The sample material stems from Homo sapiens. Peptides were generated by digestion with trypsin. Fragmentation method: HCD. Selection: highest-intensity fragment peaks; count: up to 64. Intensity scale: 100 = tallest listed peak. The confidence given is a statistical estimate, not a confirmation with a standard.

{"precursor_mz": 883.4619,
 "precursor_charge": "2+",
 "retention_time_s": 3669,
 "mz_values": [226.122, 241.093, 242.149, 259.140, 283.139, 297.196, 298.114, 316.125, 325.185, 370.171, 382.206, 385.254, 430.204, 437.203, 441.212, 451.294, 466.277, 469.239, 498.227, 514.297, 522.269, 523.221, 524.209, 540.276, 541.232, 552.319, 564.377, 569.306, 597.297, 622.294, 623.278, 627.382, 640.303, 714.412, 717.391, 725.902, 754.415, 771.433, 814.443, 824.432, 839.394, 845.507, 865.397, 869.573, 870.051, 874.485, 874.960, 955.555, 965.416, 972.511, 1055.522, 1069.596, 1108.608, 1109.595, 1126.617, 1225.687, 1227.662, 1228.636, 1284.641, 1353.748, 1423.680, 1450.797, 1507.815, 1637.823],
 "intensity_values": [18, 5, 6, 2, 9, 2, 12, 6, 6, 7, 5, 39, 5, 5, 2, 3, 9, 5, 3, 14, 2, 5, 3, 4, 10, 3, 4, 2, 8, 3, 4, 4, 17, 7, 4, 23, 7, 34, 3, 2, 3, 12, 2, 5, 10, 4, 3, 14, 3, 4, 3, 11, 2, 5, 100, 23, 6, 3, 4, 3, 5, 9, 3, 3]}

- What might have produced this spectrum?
  [+43.0058]-GASGPQVGNALGSLEPLR, almost certain, 99%

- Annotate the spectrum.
    241.093 b3-18
  242.149 internal ALG
  283.139 internal GPQ
  298.114 b4-18
  316.125 b4
  325.185 internal PQV
  370.171 internal SGPQ
  382.206 internal GPQV
  385.254 y3
  514.297 y4
  523.221 b6-18
  524.209 b6-17
  541.232 b6
  622.294 b7-18
  623.278 b7-17
  627.382 y5
  640.303 b7
  714.412 y6
  717.391 y14-17^2
  725.902 y14^2
  754.415 y15^2
  771.433 y7
  955.555 y9
  1069.596 y10
  1108.608 y11-18
  1109.595 y11-17
  1126.617 y11
  1225.687 y12
  1353.748 y13
  1450.797 y14
  1507.815 y15

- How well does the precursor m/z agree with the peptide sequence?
  Compared with the calculated m/z (883.4632), the error amounts to -1.5 ppm.

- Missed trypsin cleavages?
  None.

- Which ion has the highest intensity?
  The peak at m/z 1126.617 belongs to y11, i.e. the last 11 residues (GNALGSLEPLR), charge 1+.